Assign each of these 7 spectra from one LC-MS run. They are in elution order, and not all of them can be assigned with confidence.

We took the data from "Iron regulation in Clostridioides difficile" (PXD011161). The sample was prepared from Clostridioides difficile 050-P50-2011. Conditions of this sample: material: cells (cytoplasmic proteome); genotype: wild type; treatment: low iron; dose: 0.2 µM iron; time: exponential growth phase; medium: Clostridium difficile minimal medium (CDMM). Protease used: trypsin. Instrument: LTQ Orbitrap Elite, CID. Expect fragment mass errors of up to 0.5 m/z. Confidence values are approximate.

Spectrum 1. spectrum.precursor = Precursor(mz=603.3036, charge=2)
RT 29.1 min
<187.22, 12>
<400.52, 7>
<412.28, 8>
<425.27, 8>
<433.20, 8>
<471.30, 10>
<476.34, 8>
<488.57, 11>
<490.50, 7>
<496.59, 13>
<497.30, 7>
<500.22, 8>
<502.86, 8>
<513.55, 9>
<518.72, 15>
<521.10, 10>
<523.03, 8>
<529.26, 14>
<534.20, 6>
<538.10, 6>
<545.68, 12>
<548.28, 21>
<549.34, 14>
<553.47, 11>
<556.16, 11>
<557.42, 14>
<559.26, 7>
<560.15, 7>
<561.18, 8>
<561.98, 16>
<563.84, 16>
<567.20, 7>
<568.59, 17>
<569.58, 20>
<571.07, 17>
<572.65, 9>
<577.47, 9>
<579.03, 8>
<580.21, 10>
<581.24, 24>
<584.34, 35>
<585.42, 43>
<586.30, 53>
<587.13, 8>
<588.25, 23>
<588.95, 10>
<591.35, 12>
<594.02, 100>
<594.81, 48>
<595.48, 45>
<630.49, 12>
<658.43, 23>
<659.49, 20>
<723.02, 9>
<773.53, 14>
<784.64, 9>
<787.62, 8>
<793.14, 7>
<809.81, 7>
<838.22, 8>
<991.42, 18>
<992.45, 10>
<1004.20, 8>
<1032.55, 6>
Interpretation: RFEDAVAAGNR [very low, 30%]; alternatively something else [medium, 70%]
Observed mass: 1204.593 Da
Matched peaks: [(433.20, "b3"), (471.30, "y5-17"), (548.28, "b4"), (594.02, "precursor-18^2"), (658.43, "y7"), (773.53, "y8"), (1032.55, "y10-17")]

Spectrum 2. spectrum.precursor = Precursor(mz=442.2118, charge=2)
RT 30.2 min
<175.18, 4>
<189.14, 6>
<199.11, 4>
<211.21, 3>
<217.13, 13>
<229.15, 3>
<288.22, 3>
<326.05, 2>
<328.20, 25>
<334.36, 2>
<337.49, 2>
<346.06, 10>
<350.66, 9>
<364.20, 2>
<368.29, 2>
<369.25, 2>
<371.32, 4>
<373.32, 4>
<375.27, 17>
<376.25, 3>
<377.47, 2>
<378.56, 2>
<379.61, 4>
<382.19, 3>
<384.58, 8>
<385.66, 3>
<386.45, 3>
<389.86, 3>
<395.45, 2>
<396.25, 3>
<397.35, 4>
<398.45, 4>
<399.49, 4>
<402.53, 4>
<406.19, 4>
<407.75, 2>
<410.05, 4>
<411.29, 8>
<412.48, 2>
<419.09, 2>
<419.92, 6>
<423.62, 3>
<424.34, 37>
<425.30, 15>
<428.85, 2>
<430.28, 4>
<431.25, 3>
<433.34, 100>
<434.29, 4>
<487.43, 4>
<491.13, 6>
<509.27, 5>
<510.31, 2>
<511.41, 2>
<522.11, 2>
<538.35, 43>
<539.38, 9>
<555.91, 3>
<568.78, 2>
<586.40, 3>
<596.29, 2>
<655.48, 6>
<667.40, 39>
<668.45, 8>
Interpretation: DTEYSIR [fairly high, 95%]
Share of listed intensity explained: 58%
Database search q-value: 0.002
Protein's organism: Clostridioides difficile
Observed mass: 882.409 Da
Matched peaks: [(175.18, "y1"), (189.14, "a2"), (199.11, "b2-18"), (217.13, "b2"), (288.22, "y2"), (328.20, "b3-18"), (346.06, "b3"), (375.27, "y3"), (376.25, "y3 M+1"), (433.34, "precursor-18^2"), (509.27, "b4"), (510.31, "b4 M+1"), (538.35, "y4"), (539.38, "y4 M+1"), (596.29, "b5"), (667.40, "y5"), (668.45, "y5 M+1")]

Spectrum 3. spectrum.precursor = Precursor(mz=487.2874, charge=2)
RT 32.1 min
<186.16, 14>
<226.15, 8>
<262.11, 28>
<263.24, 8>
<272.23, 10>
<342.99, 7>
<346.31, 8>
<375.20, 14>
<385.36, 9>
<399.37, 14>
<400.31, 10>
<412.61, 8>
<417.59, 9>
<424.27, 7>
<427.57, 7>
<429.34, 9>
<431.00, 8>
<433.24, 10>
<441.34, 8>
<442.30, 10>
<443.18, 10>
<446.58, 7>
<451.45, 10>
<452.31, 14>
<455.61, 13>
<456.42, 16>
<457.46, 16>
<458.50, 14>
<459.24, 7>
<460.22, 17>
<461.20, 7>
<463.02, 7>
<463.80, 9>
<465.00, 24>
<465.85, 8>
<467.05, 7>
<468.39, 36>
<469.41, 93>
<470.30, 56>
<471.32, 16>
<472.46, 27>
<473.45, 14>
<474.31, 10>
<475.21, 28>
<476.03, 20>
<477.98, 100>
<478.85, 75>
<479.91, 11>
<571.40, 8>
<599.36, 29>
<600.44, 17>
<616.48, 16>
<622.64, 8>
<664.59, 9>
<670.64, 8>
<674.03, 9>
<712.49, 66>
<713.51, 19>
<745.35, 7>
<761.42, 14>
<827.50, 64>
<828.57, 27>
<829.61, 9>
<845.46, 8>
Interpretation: LDNKKIDK [medium, 75%]; alternatively RIETVLDK [very low, 10%]; alternatively something else [very low, 15%]
More than one sequence is compatible with the scan.
Observed mass: 972.560 Da
Matched peaks for the first candidate: [(262.11, "y2"), (375.20, "y3"), (431.00, "y7^2"), (477.98, "precursor-18^2"), (571.40, "a5"), (599.36, "b5"), (712.49, "b6"), (713.51, "b6 M+1"), (745.35, "y6"), (827.50, "b7"), (828.57, "b7 M+1")]

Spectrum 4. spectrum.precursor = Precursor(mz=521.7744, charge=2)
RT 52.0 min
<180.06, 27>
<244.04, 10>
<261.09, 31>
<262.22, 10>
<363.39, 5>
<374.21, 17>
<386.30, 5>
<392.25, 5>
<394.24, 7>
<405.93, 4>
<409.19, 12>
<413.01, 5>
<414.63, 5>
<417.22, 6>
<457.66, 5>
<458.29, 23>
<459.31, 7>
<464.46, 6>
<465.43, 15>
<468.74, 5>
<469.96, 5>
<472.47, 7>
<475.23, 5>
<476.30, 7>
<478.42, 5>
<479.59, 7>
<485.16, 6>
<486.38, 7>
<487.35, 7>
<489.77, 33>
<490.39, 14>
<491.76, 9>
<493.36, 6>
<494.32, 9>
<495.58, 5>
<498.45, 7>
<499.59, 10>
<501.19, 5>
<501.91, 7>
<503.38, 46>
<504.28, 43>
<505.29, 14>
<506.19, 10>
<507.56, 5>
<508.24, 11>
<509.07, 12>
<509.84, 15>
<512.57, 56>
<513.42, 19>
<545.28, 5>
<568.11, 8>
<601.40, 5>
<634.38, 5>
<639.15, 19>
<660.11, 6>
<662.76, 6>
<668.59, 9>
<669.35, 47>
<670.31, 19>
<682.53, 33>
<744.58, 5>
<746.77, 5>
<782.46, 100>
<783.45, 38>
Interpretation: LM(+15.99)IFIM(+15.99)SR [medium, 65%]; alternatively something else [very low, 35%]
Observed mass: 1041.534 Da
Matched peaks: [(261.09, "b2"), (374.21, "b3"), (409.19, "y3"), (465.43, "y7^2"), (512.57, "precursor-18^2"), (634.38, "b5"), (669.35, "y5"), (670.31, "y5 M+1"), (782.46, "y6"), (783.45, "y6 M+1")]

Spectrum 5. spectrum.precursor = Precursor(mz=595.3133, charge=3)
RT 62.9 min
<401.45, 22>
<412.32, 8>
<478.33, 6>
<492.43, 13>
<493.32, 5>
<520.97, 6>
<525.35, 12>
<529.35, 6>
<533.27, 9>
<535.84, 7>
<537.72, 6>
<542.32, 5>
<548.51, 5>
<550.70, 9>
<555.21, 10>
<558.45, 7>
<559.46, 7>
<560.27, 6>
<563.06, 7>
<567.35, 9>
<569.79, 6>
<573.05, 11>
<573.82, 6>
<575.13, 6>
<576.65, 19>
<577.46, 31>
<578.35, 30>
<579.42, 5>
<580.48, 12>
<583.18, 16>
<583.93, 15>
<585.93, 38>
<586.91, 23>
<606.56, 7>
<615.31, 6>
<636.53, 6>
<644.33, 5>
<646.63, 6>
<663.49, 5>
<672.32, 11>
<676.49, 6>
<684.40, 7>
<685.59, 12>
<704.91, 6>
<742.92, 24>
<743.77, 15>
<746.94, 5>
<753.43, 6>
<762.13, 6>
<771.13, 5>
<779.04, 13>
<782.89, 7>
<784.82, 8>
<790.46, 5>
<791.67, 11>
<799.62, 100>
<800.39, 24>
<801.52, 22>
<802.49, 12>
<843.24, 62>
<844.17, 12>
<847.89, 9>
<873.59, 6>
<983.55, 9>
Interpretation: no reliable match
Observed mass: 1782.918 Da

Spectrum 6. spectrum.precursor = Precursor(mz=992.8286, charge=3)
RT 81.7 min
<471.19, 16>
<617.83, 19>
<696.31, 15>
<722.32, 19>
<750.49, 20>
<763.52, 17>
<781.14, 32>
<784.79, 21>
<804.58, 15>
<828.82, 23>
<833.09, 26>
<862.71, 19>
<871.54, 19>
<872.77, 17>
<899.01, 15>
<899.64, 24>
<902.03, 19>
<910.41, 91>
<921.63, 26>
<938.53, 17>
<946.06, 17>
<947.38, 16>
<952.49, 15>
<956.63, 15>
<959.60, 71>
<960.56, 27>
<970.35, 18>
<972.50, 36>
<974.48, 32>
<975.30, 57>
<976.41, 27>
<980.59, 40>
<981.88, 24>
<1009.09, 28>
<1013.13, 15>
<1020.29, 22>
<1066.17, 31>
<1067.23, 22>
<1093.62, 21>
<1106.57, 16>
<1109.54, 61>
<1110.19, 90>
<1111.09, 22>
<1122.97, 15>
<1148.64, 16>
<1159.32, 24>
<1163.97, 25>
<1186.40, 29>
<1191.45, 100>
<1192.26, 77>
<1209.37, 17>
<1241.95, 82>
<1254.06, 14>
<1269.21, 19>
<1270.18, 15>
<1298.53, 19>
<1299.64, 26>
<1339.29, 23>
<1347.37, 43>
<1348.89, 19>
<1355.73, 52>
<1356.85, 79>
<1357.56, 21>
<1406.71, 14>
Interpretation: no reliable match
Observed mass: 2975.464 Da

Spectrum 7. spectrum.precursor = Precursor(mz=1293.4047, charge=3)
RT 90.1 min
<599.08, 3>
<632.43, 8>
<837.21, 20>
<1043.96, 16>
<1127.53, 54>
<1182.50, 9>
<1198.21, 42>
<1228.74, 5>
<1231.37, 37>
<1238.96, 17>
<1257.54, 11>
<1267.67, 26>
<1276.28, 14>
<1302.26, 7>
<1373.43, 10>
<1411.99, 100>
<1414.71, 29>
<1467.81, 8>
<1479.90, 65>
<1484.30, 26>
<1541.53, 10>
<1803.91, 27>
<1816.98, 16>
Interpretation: unknown
Observed mass: 3877.192 Da